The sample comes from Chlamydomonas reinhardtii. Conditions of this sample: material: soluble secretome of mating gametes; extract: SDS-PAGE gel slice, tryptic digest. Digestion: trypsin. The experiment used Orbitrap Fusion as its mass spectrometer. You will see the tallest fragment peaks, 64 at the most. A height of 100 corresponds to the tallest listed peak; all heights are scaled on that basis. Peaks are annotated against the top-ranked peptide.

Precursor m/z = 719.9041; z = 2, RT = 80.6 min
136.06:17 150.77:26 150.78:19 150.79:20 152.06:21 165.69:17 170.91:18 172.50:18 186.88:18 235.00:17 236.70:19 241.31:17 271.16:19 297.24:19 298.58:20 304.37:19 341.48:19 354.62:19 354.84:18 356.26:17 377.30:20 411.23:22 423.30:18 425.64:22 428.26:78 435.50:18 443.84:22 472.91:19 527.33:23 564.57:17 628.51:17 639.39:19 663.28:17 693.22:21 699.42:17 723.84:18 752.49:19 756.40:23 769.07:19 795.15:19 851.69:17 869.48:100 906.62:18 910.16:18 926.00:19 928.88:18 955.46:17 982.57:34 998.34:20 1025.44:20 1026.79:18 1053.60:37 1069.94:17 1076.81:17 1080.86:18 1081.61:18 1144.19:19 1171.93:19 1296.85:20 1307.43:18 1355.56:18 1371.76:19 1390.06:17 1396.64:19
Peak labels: 428.26 y4, 527.33 y5, 756.40 y7, 869.48 y8, 982.57 y9, 1053.60 y10, 411.23 y4-17
Call: VSQAAILNDVPVGR
Probability: 90%
Modified residues: none; Monoisotopic mass: 1437.7940 Da; Error: -0.2 ppm; Bonds covered: 6 of 13; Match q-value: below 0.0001; Species: Chlamydomonas reinhardtii; Neutral mass: 1437.794 Da